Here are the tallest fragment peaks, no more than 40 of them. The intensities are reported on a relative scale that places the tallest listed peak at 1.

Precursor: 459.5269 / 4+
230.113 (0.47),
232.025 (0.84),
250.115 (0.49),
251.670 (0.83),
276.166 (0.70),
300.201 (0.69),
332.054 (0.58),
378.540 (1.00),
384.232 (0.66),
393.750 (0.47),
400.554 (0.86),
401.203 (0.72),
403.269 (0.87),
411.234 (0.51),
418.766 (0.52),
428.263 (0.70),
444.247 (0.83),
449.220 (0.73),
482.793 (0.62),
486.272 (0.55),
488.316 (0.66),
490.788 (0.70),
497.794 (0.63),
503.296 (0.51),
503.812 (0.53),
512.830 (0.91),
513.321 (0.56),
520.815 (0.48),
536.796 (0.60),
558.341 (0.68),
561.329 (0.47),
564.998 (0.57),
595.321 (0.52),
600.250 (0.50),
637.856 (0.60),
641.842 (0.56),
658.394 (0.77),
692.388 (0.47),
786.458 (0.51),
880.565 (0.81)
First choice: SARLSAKPAPAKVDAKPK, toss-up, 60%
Measured neutral mass: 1834.078 Da
Interpreted peaks: 411.234 b4-NH3; 428.263 b4; 503.812 y10-H2O^2+; 561.329 y11^2+

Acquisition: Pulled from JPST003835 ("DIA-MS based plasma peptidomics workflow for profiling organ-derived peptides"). The biological material was derived from Mus musculus. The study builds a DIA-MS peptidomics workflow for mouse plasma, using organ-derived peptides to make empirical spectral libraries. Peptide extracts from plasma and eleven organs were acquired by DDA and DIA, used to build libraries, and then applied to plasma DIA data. Sample details: material: muscle; extract: endogenous peptide extract. Enzyme: none (no digestion step). Mass spectrometer used: timsTOF HT.